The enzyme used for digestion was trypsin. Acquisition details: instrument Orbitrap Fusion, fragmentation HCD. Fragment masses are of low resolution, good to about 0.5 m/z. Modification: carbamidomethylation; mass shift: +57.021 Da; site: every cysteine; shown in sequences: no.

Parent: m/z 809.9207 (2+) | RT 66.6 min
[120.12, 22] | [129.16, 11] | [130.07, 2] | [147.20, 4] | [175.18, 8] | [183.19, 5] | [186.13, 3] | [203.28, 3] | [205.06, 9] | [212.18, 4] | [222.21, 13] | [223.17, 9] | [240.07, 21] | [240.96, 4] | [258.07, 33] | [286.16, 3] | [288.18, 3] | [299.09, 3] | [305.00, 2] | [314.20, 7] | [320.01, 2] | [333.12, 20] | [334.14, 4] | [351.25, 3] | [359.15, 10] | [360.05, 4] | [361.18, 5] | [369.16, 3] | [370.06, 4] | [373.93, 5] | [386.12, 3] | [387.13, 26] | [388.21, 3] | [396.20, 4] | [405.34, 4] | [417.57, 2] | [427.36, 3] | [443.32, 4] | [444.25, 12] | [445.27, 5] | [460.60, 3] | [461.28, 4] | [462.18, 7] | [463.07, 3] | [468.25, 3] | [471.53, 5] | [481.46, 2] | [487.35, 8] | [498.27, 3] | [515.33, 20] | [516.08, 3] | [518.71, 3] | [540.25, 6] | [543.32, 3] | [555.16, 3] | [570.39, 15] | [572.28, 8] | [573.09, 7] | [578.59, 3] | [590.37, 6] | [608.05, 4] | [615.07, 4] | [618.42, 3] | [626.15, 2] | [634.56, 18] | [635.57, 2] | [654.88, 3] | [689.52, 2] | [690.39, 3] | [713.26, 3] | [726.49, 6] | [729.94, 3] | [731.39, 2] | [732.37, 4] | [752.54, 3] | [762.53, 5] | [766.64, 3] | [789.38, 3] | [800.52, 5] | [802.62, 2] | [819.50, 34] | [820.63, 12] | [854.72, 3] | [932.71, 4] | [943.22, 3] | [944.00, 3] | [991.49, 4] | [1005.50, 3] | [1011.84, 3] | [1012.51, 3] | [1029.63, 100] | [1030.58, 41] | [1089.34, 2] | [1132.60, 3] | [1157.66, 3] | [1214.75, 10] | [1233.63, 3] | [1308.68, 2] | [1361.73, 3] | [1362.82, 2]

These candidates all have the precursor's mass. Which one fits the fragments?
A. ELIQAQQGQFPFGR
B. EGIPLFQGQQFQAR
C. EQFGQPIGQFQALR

C = EQFGQPIGQFQALR.

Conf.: 0.99
Explained peaks:
175.18: y1
288.18: y2
359.15: y3
487.35: y4
634.56: y5
762.53: y6
819.50: y7
1029.63: y9
515.33: y9++
1157.66: y10
1214.75: y11
1361.73: y12
258.07: b2
405.34: b3
462.18: b4
590.37: b5
800.52: b7
1132.60: b10
240.07: b2-H2O
387.13: b3-H2O
444.25: b4-H2O
572.28: b5-H2O
120.12: Imm-F
635.57: y5 iso1
820.63: y7 iso1
1030.58: y9 iso1
1362.82: y12 iso1